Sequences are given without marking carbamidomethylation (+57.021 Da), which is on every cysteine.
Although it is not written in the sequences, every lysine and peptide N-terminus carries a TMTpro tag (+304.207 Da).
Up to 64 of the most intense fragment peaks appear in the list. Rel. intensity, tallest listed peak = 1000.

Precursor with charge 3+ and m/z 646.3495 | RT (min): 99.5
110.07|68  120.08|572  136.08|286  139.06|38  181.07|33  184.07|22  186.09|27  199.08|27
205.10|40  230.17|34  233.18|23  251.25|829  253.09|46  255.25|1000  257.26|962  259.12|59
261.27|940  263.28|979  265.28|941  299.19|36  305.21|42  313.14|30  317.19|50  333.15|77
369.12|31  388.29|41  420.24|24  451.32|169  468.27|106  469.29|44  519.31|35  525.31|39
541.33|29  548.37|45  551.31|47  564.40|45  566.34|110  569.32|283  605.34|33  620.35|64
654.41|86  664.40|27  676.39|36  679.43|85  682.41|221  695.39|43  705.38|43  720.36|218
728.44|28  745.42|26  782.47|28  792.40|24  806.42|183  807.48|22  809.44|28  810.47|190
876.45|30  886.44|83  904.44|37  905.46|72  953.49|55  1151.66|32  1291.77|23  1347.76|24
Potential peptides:
  YTIQFGNNEDK (prob. 99%)
Mods: only the fixed ones
Matched intensity: 24%
Bond coverage: 8 of 10
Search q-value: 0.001
Neutral mass: 1936.027 Da
Marked peaks: y1 at 451.32 | y2 at 566.34 | y3 at 695.39 | y4 at 809.44 | b1 at 468.27 | b2 at 569.32 | b3 at 682.41 | b4 at 810.47 | y4-NH3 at 792.40 | y5-H2O at 905.46 | b2-H2O at 551.31 | b3-H2O at 664.40 | a2 at 541.33 | a3 at 654.41 | a4 at 782.47 | imm(F) at 120.08 | imm(Y) at 136.08 | intact tag at 305.21

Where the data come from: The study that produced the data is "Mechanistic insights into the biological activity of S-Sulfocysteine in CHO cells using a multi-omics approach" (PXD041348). Organism: Cricetulus griseus. Conditions of this sample: run type: fraction series; strain: CHO-K1 GS; material: cells; extract: tryptic peptides, high pH reversed-phase fraction; fraction: fraction 3. Protease used: trypsin. The instrument was timsTOF Pro.